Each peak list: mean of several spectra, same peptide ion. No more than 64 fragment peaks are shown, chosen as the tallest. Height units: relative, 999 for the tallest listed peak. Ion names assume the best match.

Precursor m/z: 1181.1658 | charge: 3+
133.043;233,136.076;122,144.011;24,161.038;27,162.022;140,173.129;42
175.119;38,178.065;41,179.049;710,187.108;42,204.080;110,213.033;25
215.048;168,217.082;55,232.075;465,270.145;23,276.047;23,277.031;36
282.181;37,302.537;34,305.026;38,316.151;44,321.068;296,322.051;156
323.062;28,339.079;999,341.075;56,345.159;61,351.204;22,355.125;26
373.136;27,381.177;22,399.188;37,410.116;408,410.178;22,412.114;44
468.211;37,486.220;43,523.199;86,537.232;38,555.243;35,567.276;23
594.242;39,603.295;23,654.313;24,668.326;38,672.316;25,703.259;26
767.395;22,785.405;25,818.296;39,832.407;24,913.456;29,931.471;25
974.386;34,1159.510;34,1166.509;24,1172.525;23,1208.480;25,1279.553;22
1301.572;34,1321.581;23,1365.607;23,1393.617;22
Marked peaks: y1 +C(cam) = 179.049, y2 +C(cam) = 339.079, y3 +A = 410.116, y4 +I = 523.199, y5 +A = 594.242, b2 +VS = 187.108, b6 = 603.295, b9 +SLQ = 931.471, y1-H2O = 161.038, y2-H2O = 321.068, b3-H2O = 282.181, b7-H2O = 672.316, b8-H2O = 785.405, b9-H2O = 913.456, internal AC(cam)-CO = 204.080, internal DT = 217.082, internal AC(cam) = 232.075, internal SID = 316.151, internal IAC(cam) = 345.159, internal PDFNND = 703.259, imm. C(cam) = 133.043, imm. Y = 136.076
Suggested sequence: VSIDTSSLQYENDDLMRPDFNNDDYAIAC(cam)C(cam) 0.90
Modifications: carbamidomethylation on C29 and carbamidomethylation on C30
Molecular formula: C147H221N39O57S3
Monoisotopic mass: 3540.4756 Da
Backbone bonds with an ion: 8 of 29
Species: Escherichia coli
Residues the ladder does not order: V1-S2, I3-S6, S7-Q9, Y10-Y25

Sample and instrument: The sample material stems from Escherichia coli. Which fragmentation method? HCD.